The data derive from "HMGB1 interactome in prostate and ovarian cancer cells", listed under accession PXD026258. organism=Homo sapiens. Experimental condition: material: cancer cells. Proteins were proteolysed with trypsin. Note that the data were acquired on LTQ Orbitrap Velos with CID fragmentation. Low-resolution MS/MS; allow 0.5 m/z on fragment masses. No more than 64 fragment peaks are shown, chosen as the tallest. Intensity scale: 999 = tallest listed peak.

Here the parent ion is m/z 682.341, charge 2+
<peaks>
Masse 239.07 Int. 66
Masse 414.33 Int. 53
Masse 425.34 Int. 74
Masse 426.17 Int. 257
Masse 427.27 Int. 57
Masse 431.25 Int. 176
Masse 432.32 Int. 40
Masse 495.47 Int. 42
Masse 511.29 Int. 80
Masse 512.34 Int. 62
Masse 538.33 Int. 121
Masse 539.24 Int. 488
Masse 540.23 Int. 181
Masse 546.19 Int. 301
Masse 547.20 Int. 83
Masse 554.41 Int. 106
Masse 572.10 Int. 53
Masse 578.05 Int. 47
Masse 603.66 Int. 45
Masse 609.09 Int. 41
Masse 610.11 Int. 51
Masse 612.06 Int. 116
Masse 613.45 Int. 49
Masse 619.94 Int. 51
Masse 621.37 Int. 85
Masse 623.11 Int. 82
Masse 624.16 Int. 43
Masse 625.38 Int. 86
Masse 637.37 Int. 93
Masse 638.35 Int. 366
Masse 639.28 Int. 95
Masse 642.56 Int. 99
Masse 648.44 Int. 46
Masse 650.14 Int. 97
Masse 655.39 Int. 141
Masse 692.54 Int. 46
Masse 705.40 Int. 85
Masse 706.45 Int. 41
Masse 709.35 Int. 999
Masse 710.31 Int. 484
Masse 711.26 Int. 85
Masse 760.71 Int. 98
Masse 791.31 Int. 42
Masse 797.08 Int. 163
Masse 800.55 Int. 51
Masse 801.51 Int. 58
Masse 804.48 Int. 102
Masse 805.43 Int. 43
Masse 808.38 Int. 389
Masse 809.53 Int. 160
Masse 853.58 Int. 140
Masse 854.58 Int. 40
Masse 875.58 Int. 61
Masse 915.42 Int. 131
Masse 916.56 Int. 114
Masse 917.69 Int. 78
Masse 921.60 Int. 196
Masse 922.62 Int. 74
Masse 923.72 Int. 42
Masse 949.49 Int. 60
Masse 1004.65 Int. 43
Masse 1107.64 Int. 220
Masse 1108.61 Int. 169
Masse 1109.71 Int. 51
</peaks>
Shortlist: {"QQWLVYDQQR": "secure"}
Molecular formula: C61H90N18O18; Intensity explained: 69%; Bonds covered: 6 of 9; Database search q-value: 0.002; Taxon: Homo sapiens; Precursor neutral mass: 1362.667 Da
Fragment matches: 431.25 y3 | 546.19 y4 | 709.35 y5 | 808.38 y6 | 921.60 y7 | 1107.64 y8 | 554.41 y8 2+ | 655.39 b5 | 791.31 y6-NH3 | 239.07 b2-H2O | 425.34 b3-H2O | 426.17 b3-NH3 | 538.33 b4-H2O | 539.24 b4-NH3 | 637.37 b5-H2O | 638.35 b5-NH3 | 800.55 b6-H2O | 801.51 b6-NH3 | 915.42 b7-H2O | 427.27 b3-NH3 M+1 | 432.32 y3 M+1 | 540.23 b4-NH3 M+1 | 547.20 y4 M+1 | 639.28 b5-NH3 M+1 | 710.31 y5 M+1 | 809.53 y6 M+1 | 922.62 y7 M+1 | 1108.61 y8 M+1